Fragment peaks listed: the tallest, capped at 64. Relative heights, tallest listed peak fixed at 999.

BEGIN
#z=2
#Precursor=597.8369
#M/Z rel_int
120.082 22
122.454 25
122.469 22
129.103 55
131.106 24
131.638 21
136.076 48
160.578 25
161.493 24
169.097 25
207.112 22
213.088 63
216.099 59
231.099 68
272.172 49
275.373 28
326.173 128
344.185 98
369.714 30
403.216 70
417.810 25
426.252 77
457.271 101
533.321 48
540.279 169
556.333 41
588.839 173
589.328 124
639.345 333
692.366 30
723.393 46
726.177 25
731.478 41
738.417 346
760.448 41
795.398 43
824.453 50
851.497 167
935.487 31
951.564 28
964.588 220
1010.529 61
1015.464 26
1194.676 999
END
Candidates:
#1 ETLLVVHMPR, 99%
Modifications: none
Molecular formula: C53H91N15O14S
Theoretical neutral mass: 1193.6591 Da
Error: +0.2 ppm
Explained intensity: 80%
Cleavages seen: 8 of 9
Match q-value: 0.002
Termini: one end was not made by the enzyme
Order not shown by the fragments: P9-R10
Peak labels: y2 = 272.172, y3 = 403.216, y4 = 540.279, y5 = 639.345, y6 = 738.417, y6++ = 369.714, y7 = 851.497, y7++ = 426.252, y8 = 964.588, y9++ = 533.321, b2 = 231.099, b3 = 344.185, b4 = 457.271, b5 = 556.333, b2-H2O = 213.088, b3-H2O = 326.173, prec-H2O++ = 588.839, prec-NH3++ = 589.328, prec = 1194.676

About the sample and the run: Source species: Diplonema papillatum. The sample: strain: ATCC 50162; material: cells; medium: ocean salt medium with 1% horse serum and 0.04% yeast extract; time: late exponential phase. Protein digestion was performed with trypsin. Data acquired on LTQ Orbitrap Elite. Fragments with a clear isotope pattern were recalculated as singly charged ions.